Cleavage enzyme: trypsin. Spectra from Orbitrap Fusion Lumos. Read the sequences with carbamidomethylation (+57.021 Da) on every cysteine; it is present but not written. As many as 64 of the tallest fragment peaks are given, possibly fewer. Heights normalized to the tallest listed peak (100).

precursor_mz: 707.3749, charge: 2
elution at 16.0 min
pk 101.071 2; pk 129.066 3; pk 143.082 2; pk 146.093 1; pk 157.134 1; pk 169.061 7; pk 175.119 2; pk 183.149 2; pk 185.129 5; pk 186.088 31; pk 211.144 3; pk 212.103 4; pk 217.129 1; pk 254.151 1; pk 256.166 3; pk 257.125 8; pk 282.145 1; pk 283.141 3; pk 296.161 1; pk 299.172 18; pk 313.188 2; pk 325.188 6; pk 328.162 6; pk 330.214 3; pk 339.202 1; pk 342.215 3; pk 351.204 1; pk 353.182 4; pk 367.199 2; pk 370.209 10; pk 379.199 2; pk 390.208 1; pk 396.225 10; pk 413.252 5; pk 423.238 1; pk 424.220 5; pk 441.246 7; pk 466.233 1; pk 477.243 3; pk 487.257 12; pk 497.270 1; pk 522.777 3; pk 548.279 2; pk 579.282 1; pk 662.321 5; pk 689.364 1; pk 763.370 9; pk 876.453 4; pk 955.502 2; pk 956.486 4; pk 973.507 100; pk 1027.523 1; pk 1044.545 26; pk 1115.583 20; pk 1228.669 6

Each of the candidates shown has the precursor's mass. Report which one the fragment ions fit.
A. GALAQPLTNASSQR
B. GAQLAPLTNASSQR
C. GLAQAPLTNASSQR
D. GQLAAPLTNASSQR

Choice D, GQLAAPLTNASSQR. Per candidate, the matched b and y ions number 12 for A, 15 for B, 13 for C and 17 for D.

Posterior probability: 0.99
Fragment matches:
101.071  imm. Q
143.082  int(AA)
157.134  int(LA-CO)
169.061  b2-NH3
175.119  y1
183.149  int(PL-CO)
185.129  int(LA)
186.088  b2
211.144  int(PL)
256.166  int(LAA)
282.145  b3-NH3
299.172  b3
313.188  int(QLA)
342.215  a4
353.182  b4-NH3
370.209  b4
390.208  y3
413.252  a5
423.238  b5-H2O
424.220  b5-NH3
441.246  b5
477.243  y4
487.257  y9++
497.270  int(PLTNA)
522.777  y10++
548.279  y5
662.321  y6
763.370  y7
876.453  y8
955.502  y9-H2O
956.486  y9-NH3
973.507  y9
1027.523  y10-NH3
1044.545  y10
1115.583  y11
1228.669  y12